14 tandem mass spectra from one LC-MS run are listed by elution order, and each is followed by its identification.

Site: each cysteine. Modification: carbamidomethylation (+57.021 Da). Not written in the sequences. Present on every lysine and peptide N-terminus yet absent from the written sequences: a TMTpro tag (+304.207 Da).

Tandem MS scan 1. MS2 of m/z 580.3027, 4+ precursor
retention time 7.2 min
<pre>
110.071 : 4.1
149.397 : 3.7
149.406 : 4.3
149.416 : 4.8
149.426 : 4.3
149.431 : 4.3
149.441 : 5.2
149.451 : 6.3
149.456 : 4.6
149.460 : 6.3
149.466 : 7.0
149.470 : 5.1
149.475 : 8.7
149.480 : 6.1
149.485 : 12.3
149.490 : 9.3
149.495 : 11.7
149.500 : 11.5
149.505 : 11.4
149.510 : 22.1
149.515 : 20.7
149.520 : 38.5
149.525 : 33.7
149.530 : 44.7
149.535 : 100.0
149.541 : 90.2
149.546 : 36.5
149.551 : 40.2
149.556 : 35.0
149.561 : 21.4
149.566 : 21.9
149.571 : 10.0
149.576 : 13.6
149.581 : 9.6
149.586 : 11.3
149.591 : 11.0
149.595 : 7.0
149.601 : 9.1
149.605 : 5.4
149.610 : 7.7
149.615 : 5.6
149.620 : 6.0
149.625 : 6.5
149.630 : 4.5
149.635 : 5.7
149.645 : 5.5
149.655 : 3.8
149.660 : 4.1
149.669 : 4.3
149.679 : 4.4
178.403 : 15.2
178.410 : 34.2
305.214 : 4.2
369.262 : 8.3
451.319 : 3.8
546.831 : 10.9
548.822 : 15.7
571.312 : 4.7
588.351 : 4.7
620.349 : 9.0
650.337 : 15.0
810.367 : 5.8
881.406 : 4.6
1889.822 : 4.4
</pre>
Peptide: KPEEM[+15.9949]PTACPGHSPR
Assignment confidence: 0.90
Calculated mass: 2317.1804 Da
Share of listed intensity explained: 7%
Bond coverage: 6 of 14
Precursor neutral mass: 2317.182 Da
Ions assigned:
y6+ 650.337
y7+ 810.367
y8+ 881.406
b1++ 369.262
b4++ 546.831
b5++ 620.349
H immonium 110.071
intact tag 305.214

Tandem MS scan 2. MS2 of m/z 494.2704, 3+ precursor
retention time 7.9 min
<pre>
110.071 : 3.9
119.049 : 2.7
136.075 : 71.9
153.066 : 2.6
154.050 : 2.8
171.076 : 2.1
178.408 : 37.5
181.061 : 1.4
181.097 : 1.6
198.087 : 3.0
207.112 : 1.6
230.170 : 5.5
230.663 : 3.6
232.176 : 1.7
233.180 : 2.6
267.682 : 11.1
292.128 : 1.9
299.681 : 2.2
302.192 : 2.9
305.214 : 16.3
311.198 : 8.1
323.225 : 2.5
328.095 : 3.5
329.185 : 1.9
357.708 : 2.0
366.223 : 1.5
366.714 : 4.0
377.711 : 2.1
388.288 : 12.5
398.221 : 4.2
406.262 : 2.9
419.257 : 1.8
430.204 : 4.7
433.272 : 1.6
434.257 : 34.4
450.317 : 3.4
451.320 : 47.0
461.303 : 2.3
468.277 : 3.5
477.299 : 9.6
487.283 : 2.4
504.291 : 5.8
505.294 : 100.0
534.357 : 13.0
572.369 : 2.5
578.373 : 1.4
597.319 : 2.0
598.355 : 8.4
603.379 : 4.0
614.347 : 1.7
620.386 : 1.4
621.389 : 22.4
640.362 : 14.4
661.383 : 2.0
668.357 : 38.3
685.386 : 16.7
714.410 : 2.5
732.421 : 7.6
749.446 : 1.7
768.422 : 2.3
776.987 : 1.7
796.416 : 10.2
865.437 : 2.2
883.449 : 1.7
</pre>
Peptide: EAYQSM[+15.9949]K
Assignment confidence: 0.99
Calculated mass: 1479.7889 Da
Share of listed intensity explained: 73%
Bond coverage: 6 of 6
Precursor neutral mass: 1479.789 Da
Ions assigned:
y1+ 451.320
y2+ 598.355
y2++ 299.681
y3+ 685.386
b1+ 434.257
b2+ 505.294
b3+ 668.357
b4+ 796.416
b5+ 883.449
y2-CH4SO+ 534.357
y2-CH4SO++ 267.682
y3-CH4SO+ 621.389
y4-CH4SO+ 749.446
y4-H2O++ 398.221
b2-H2O+ 487.283
b5-H2O+ 865.437
a1+ 406.262
a2+ 477.299
a3+ 640.362
a4+ 768.422
int(YQ) 292.128
Y immonium 136.075
intact tag 305.214

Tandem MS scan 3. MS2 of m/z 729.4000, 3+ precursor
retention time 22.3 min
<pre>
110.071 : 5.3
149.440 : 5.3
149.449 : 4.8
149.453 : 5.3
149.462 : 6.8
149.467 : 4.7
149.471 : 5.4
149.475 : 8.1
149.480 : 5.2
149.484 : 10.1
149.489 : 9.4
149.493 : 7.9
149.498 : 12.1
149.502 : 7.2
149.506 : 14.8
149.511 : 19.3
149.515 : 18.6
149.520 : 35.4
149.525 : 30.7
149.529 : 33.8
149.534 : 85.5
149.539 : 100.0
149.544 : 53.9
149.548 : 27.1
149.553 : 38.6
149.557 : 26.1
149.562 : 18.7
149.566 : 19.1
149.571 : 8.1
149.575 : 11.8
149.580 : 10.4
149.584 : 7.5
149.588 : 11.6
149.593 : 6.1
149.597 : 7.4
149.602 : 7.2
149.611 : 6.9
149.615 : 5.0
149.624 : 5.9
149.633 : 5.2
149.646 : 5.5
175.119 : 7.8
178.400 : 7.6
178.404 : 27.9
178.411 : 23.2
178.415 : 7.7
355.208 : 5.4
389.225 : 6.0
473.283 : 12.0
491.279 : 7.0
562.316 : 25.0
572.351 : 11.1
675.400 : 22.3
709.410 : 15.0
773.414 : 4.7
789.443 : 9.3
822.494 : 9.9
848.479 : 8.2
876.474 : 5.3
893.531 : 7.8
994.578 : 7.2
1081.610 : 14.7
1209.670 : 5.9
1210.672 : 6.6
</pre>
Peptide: ADAINSTQSTALHVAVQR
Assignment confidence: 0.99
Calculated mass: 2185.1776 Da
Share of listed intensity explained: 19%
Bond coverage: 14 of 17
Precursor neutral mass: 2185.178 Da
Ions assigned:
y1+ 175.119
y4+ 473.283
y5+ 572.351
y6+ 709.410
y6++ 355.208
y7+ 822.494
y8+ 893.531
y9+ 994.578
y10+ 1081.610
y11+ 1209.670
b2+ 491.279
b3+ 562.316
b4+ 675.400
b5+ 789.443
b6+ 876.474
a6+ 848.479
H immonium 110.071
y11+ M+1 1210.672

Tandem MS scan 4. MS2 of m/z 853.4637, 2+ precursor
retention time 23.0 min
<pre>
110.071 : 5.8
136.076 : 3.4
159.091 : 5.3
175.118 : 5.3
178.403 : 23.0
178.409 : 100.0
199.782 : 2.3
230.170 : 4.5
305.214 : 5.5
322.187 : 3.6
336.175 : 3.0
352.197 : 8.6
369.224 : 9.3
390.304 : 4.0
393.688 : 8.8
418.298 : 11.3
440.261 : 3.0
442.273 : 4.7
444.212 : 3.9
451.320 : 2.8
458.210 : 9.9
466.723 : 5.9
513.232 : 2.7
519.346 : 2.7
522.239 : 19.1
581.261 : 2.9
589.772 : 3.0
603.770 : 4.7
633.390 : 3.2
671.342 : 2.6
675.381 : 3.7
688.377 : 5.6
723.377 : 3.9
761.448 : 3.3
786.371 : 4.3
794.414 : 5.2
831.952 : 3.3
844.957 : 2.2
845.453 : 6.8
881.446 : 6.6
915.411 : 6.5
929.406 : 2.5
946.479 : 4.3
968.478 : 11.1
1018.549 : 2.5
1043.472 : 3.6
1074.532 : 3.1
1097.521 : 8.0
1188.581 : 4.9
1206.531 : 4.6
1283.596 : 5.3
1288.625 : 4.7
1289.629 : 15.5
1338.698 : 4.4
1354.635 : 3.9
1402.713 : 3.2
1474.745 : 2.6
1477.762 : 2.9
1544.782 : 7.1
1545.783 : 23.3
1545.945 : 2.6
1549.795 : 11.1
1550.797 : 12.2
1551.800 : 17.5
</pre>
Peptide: LTNQAGETFAPPR
Assignment confidence: 0.90
Calculated mass: 1704.9120 Da
Share of listed intensity explained: 15%
Bond coverage: 8 of 12
Precursor neutral mass: 1704.913 Da
Ions assigned:
y1+ 175.118
y3+ 369.224
y4+ 440.261
y6+ 688.377
y12+ 1288.625
b1+ 418.298
b2+ 519.346
b3+ 633.390
b4+ 761.448
b7+ 1018.549
y3-NH3+ 352.197
y6-NH3++ 336.175
a1+ 390.304
precursor-NH3++ 844.957
intact tag 305.214

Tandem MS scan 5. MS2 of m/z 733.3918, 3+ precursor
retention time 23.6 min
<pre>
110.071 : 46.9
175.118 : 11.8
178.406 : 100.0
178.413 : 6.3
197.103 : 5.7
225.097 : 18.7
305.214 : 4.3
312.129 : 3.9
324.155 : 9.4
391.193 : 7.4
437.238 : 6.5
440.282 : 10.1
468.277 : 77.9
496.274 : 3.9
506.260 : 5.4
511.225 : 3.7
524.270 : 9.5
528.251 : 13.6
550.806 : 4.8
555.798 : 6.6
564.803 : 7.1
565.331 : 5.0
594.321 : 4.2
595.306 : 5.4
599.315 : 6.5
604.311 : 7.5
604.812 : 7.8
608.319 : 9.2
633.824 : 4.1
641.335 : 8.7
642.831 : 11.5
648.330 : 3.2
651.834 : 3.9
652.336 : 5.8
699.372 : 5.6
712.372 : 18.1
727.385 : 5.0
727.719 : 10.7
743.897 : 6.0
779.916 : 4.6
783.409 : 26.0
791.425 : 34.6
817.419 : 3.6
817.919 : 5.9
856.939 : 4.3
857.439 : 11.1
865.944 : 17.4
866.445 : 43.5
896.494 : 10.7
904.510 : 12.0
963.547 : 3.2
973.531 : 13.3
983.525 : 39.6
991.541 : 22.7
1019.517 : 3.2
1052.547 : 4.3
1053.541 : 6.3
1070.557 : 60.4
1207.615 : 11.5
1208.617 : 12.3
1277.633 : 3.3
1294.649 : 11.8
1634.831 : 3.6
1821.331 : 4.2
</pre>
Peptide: YPPELSHSSLAALHSER
Assignment confidence: 0.99
Calculated mass: 2197.1452 Da
Share of listed intensity explained: 76%
Bond coverage: 14 of 16
Precursor neutral mass: 2197.154 Da
Ions assigned:
y1+ 175.118
y3+ 391.193
y4+ 528.251
y5+ 641.335
y6+ 712.372
y7+ 783.409
y8+ 896.494
y9+ 983.525
y10+ 1070.557
y11+ 1207.615
y11++ 604.311
y12+ 1294.649
y15++ 817.419
y16++ 865.944
b1+ 468.277
b2+ 565.331
b4+ 791.425
b5+ 904.510
b6+ 991.541
b7++ 564.803
b8++ 608.319
b9++ 651.834
b11++ 743.897
y4-NH3+ 511.225
y10-H2O+ 1052.547
y11-H2O++ 595.306
y16-H2O++ 856.939
b6-H2O+ 973.531
b7-H2O++ 555.798
b8-H2O++ 599.315
b9-H2O++ 642.831
b10-H2O++ 699.372
a1+ 440.282
a6+ 963.547
precursor-H2O+++ 727.385
precursor-NH3+++ 727.719
int(SH-CO) 197.103
int(SH) 225.097
int(SHS) 312.129
int(PPE) 324.155
int(PPEL) 437.238
int(PPELS) 524.270
H immonium 110.071
intact tag 305.214
y11++ M+1 604.812
b9++ M+1 652.336
y15++ M+1 817.919
y11+ M+1 1208.617

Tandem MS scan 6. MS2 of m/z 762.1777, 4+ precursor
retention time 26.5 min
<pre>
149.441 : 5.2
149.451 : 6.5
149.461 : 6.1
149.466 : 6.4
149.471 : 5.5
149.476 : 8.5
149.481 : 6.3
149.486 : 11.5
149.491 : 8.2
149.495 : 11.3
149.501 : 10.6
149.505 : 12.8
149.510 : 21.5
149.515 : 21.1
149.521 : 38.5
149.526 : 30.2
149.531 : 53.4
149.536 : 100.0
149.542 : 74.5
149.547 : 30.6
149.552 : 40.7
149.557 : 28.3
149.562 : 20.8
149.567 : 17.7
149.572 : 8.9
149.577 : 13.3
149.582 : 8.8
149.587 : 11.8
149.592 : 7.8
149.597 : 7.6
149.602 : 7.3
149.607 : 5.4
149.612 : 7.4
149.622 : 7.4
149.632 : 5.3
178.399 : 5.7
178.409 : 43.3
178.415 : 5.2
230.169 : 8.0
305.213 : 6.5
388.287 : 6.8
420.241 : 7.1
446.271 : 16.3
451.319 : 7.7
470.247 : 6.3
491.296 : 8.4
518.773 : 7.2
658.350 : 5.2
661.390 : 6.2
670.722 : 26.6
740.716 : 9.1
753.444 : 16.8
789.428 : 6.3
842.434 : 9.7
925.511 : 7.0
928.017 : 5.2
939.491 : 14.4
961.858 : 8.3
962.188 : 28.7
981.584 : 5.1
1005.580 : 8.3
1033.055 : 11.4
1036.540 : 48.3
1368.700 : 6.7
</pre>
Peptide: DEKPPLCEKPPPSPDITGR
Assignment confidence: 0.90
Calculated mass: 3044.6786 Da
Share of listed intensity explained: 18%
Bond coverage: 8 of 18
Precursor neutral mass: 3044.682 Da
Ions assigned:
y4+ 446.271
y6+ 658.350
y8+ 842.434
y9+ 939.491
y9++ 470.247
y10+ 1036.540
y10++ 518.773
y16++ 1033.055
b1+ 420.241
b3+ 981.584
b3++ 491.296
b8++ 789.428
b9++ 1005.580
b9+++ 670.722
intact tag 305.213

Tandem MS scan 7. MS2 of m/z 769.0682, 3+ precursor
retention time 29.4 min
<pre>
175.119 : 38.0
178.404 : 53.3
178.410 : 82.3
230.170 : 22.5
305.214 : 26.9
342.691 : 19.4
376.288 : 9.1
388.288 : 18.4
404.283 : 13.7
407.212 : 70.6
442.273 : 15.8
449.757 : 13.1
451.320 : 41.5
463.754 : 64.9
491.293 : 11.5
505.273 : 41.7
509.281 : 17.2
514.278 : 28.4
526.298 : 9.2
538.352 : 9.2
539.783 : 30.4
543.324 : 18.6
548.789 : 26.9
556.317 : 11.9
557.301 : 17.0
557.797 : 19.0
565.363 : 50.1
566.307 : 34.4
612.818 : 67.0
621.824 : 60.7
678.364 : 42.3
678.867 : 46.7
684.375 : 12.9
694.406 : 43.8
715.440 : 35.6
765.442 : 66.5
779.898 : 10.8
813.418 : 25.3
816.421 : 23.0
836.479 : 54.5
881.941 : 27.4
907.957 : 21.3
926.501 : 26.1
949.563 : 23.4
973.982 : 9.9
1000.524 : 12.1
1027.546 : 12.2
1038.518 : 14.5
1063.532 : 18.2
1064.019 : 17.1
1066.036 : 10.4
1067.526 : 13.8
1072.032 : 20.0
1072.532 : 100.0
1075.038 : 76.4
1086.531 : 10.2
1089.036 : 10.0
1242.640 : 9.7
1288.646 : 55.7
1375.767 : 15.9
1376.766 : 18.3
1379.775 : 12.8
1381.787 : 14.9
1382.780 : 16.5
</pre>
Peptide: WQQGGRPQGFQGMPSAIR
Assignment confidence: 0.99
Calculated mass: 2304.1870 Da
Share of listed intensity explained: 17%
Bond coverage: 8 of 17
Precursor neutral mass: 2304.183 Da
Ions assigned:
y1+ 175.119
y5+ 543.324
y10+ 1063.532
y12+ 1288.646
y15++ 779.898
y17++ 907.957
b1+ 491.293
b6++ 509.281
b12++ 816.421
b13++ 881.941
b15++ 973.982
b17++ 1066.036
y5-NH3+ 526.298
b6-NH3+ 1000.524
intact tag 305.214

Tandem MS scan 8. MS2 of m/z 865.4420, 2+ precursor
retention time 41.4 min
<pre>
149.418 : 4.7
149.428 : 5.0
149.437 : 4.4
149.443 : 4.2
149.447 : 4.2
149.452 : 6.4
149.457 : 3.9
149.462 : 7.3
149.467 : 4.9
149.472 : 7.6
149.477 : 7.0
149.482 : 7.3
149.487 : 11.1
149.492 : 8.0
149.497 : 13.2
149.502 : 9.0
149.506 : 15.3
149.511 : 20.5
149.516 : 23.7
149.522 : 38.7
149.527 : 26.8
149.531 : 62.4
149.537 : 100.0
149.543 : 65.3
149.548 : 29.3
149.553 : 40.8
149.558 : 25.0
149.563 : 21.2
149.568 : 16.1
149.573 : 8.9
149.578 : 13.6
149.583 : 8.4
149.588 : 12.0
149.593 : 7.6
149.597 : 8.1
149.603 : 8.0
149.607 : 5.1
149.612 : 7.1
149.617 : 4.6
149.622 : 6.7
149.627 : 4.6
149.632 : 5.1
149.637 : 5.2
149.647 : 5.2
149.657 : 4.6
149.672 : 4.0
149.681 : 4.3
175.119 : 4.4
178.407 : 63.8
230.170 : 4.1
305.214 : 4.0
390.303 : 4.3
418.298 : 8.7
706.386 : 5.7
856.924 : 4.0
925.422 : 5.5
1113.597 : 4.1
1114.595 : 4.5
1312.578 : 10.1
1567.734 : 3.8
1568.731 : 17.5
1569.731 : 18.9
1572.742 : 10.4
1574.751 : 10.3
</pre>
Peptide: ICQVNNFFNNR
Assignment confidence: 0.90
Calculated mass: 1728.8691 Da
Share of listed intensity explained: 5%
Bond coverage: 4 of 10
Precursor neutral mass: 1728.869 Da
Ions assigned:
y1+ 175.119
y7+ 925.422
y10+ 1312.578
b1+ 418.298
b3+ 706.386
a1+ 390.303
precursor-NH3++ 856.924
intact tag 305.214

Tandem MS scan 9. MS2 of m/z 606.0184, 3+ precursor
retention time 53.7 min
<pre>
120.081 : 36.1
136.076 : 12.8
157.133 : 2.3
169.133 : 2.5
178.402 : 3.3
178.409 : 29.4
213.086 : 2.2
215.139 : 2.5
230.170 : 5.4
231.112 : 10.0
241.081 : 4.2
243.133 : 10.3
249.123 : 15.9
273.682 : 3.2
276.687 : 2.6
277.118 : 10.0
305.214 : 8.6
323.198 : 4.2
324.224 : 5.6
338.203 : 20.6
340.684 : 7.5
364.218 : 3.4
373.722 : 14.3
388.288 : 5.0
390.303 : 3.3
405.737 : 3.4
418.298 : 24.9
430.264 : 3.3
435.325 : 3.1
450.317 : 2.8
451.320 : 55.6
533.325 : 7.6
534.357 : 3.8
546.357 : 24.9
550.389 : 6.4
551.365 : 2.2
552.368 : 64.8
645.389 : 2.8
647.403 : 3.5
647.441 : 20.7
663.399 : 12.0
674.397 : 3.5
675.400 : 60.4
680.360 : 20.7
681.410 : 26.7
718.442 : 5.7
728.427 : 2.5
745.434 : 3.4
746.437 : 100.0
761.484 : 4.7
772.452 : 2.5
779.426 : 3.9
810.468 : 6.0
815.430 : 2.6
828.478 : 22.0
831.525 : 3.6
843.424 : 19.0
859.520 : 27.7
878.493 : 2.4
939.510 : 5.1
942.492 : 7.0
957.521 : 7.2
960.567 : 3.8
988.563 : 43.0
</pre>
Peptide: LQEALEFETK
Assignment confidence: 0.99
Calculated mass: 1815.0275 Da
Share of listed intensity explained: 70%
Bond coverage: 9 of 9
Precursor neutral mass: 1815.033 Da
Ions assigned:
y1+ 451.320
y2+ 552.368
y2++ 276.687
y3+ 681.410
y4+ 828.478
y5+ 957.521
b1+ 418.298
b2+ 546.357
b3+ 675.400
b4+ 746.437
b5+ 859.520
b6+ 988.563
y2-H2O+ 534.357
y3-H2O+ 663.399
y4-H2O+ 810.468
y4-H2O++ 405.737
y5-H2O+ 939.510
b4-H2O+ 728.427
a1+ 390.303
a3+ 647.403
a4+ 718.442
a5+ 831.525
a6+ 960.567
int(LE-CO) 215.139
int(LE) 243.133
int(EF-CO) 249.123
int(EF) 277.118
F immonium 120.081
intact tag 305.214

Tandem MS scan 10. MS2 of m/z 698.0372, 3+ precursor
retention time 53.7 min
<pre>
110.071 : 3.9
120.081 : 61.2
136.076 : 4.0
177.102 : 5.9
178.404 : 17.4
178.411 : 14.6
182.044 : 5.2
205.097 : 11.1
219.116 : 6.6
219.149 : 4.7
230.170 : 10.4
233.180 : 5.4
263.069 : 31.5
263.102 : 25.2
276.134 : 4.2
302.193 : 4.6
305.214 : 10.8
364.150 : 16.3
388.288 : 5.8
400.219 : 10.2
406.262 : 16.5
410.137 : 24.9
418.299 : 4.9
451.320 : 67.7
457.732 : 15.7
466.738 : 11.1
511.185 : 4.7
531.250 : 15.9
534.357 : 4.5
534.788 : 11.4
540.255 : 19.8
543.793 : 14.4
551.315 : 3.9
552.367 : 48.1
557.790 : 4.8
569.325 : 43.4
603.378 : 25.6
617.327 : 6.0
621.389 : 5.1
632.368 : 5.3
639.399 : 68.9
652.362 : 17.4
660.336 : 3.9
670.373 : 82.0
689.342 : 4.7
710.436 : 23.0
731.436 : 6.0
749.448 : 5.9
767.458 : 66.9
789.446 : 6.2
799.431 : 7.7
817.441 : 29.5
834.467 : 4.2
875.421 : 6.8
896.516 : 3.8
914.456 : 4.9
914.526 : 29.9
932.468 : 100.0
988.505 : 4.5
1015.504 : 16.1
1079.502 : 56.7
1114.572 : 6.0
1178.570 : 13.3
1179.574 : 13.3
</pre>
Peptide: TYTFDM[+15.9949]VFGASTK
Assignment confidence: 0.99
Calculated mass: 2091.0844 Da
Share of listed intensity explained: 79%
Bond coverage: 12 of 12
Precursor neutral mass: 2091.090 Da
Ions assigned:
y1+ 451.320
y2+ 552.367
y3+ 639.399
y4+ 710.436
y5+ 767.458
y6+ 914.526
b1+ 406.262
b2+ 569.325
b3+ 670.373
b4+ 817.441
b5+ 932.468
b6+ 1079.502
b7+ 1178.570
y2-H2O+ 534.357
y3-H2O+ 621.389
y5-H2O+ 749.448
y6-H2O+ 896.516
b2-H2O+ 551.315
b3-H2O+ 652.362
b4-H2O+ 799.431
b5-H2O+ 914.456
b6-CH4SO+ 1015.504
b7-CH4SO+ 1114.572
a4+ 789.446
int(FG-CO) 177.102
int(FG) 205.097
int(DM[+15.9949]) 263.069
int(FD) 263.102
int(FGA) 276.134
int(TFD) 364.150
int(FDM[+15.9949]) 410.137
int(TFDM[+15.9949]) 511.185
F immonium 120.081
Y immonium 136.076
intact tag 305.214
b7+ M+1 1179.574

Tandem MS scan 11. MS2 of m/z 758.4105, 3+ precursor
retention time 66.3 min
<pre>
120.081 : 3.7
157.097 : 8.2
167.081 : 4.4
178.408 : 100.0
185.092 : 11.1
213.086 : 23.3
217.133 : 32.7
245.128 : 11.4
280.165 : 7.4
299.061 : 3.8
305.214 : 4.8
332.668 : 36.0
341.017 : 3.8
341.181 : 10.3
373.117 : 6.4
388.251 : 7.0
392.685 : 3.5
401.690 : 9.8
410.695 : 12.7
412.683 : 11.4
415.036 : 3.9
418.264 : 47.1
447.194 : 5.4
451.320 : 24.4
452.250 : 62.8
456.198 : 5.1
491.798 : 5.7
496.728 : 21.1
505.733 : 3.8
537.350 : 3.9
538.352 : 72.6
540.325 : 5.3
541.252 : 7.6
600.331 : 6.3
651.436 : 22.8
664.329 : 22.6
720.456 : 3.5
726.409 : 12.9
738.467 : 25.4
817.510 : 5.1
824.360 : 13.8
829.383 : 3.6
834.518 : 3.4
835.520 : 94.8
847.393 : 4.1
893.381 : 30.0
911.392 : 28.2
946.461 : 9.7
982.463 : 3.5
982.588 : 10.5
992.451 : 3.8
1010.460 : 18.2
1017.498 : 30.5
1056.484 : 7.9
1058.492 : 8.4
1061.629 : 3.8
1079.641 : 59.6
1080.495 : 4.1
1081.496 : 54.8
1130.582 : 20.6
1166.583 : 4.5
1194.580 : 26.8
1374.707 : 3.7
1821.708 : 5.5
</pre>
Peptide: M[+15.9949]PDCSVALPFPSISK
Assignment confidence: 0.99
Calculated mass: 2272.2093 Da
Share of listed intensity explained: 73%
Bond coverage: 13 of 14
Precursor neutral mass: 2272.210 Da
Ions assigned:
y1+ 451.320
y2+ 538.352
y3+ 651.436
y4+ 738.467
y5+ 835.520
y5++ 418.264
y6+ 982.588
y6++ 491.798
y7+ 1079.641
y7++ 540.325
b1+ 452.250
b3+ 664.329
b4+ 824.360
b5+ 911.392
b6+ 1010.460
b7+ 1081.496
b8+ 1194.580
y4-H2O+ 720.456
y5-H2O+ 817.510
y7-H2O+ 1061.629
b3-CH4SO+ 600.331
b5-CH4SO+ 847.393
b5-H2O+ 893.381
b6-CH4SO+ 946.461
b6-H2O+ 992.451
b7-CH4SO+ 1017.498
b8-CH4SO+ 1130.582
b10-CH4SO+ 1374.707
a6+ 982.463
a8+ 1166.583
int(PS-CO) 157.097
int(PS-H2O) 167.081
int(PS) 185.092
int(PD) 213.086
int(PF-CO) 217.133
int(PF) 245.128
int(PDC) 373.117
F immonium 120.081
intact tag 305.214

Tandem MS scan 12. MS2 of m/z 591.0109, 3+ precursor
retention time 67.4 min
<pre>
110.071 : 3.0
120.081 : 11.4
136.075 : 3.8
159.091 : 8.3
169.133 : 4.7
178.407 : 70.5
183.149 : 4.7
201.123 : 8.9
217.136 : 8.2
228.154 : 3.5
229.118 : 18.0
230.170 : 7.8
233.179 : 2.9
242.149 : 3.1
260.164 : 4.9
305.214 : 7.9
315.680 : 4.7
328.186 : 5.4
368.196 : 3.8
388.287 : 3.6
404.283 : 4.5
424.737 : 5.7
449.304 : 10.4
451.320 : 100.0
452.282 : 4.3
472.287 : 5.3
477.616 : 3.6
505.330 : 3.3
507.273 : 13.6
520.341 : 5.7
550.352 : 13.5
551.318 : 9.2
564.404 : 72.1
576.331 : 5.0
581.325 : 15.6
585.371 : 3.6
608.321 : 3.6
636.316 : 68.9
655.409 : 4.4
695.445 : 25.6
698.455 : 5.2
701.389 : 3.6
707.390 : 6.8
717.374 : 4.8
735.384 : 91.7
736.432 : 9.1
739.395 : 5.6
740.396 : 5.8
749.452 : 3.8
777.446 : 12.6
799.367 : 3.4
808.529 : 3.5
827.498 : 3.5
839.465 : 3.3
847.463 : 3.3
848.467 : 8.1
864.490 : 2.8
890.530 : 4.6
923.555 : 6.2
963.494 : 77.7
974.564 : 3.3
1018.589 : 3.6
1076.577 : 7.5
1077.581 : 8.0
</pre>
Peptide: SDEVIDLMIK
Assignment confidence: 0.99
Calculated mass: 1770.0094 Da
Share of listed intensity explained: 63%
Bond coverage: 8 of 9
Precursor neutral mass: 1770.011 Da
Ions assigned:
y1+ 451.320
y2+ 564.404
y3+ 695.445
y4+ 808.529
y5+ 923.555
b2+ 507.273
b3+ 636.316
b4+ 735.384
b5+ 848.467
b6+ 963.494
b7+ 1076.577
b4-H2O+ 717.374
a3+ 608.321
a4+ 707.390
int(EV-CO) 201.123
int(EV) 229.118
int(VID) 328.186
intact tag 305.214
b7+ M+1 1077.581

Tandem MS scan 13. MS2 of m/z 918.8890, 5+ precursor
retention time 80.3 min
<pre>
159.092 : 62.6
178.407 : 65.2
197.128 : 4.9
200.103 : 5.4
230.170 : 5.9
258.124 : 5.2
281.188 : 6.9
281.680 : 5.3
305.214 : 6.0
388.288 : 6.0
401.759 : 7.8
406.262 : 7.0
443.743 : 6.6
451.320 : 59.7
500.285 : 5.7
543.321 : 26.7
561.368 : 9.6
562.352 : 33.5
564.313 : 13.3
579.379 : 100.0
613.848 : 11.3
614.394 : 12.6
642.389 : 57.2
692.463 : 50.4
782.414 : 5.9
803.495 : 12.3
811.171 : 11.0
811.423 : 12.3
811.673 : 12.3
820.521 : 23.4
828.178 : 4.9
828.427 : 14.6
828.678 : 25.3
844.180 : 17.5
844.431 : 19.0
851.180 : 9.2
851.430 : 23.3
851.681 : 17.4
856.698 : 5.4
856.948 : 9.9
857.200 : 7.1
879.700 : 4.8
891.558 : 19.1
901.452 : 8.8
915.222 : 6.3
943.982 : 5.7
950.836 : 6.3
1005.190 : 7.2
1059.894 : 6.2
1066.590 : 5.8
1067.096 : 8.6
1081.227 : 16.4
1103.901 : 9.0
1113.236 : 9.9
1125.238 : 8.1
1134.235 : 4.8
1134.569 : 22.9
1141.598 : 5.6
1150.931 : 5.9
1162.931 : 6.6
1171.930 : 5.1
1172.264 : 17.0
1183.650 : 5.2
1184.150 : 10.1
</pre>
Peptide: THVPM[+15.9949]LQVWTADKPHPQEEYLDCLWAQIQK
Assignment confidence: 0.99
Calculated mass: 4589.4021 Da
Share of listed intensity explained: 59%
Bond coverage: 16 of 29
Precursor neutral mass: 4589.409 Da
Ions assigned:
y1+ 451.320
y2+ 579.379
y3+ 692.463
y4+ 820.521
y5+ 891.558
b1+ 406.262
b2+ 543.321
b3+ 642.389
b5++ 443.743
b6++ 500.285
b7++ 564.313
b8++ 613.848
b13++ 1066.590
b15++ 1183.650
b23+++ 1134.235
b24+++ 1171.930
y2-H2O+ 561.368
y2-NH3+ 562.352
y2-NH3++ 281.680
y4-NH3+ 803.495
a3+ 614.394
int(VP) 197.128
int(AQ) 200.103
int(WA) 258.124
W immonium 159.092
intact tag 305.214
b13++ M+1 1067.096
b24+++ M+1 1172.264
b15++ M+1 1184.150

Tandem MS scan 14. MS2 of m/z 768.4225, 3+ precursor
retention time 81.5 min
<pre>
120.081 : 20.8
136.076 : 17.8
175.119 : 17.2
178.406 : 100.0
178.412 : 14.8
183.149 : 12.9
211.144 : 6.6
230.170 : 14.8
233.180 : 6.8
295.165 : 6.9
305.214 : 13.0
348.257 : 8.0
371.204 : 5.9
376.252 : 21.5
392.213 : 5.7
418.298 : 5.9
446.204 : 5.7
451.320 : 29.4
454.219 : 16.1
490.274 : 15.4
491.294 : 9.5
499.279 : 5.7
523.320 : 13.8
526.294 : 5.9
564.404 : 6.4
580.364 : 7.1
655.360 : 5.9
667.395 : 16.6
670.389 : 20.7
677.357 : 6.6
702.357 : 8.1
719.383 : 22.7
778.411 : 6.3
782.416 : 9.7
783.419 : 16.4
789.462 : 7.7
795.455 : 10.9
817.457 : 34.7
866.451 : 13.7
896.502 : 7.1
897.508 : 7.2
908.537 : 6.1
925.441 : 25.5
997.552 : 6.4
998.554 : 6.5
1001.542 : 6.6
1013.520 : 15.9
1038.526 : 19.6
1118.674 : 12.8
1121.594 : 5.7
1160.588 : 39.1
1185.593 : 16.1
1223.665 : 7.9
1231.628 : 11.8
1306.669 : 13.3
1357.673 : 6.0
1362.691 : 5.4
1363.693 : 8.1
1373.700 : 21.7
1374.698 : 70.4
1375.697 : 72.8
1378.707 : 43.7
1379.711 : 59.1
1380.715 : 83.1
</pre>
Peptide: WGETM[+15.9949]IFPLIQSEK
Assignment confidence: 0.99
Calculated mass: 2302.2528 Da
Share of listed intensity explained: 18%
Bond coverage: 11 of 13
Precursor neutral mass: 2302.246 Da
Ions assigned:
y1+ 451.320
y2+ 580.364
y3+ 667.395
y4+ 795.455
y5+ 908.537
y7+ 1118.674
b1+ 491.294
b3+ 677.357
b4+ 778.411
b5+ 925.441
b6+ 1038.526
b7+ 1185.593
b7-CH4SO+ 1121.594
F immonium 120.081
intact tag 305.214
Probably mixed in: AFFFPSFNVR [z=2] - y1+ 175.119, b2+ 523.320, b3+ 670.389, y6+ 719.383, b4+ 817.457, y7+ 866.451, b6+ 1001.542, y8+ 1013.520, y9+ 1160.588

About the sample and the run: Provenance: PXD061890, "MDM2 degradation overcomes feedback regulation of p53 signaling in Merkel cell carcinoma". In terms of species, the sample is from Homo sapiens. The digest was prepared with trypsin. Instrument and fragmentation method: Orbitrap Fusion Lumos, HCD.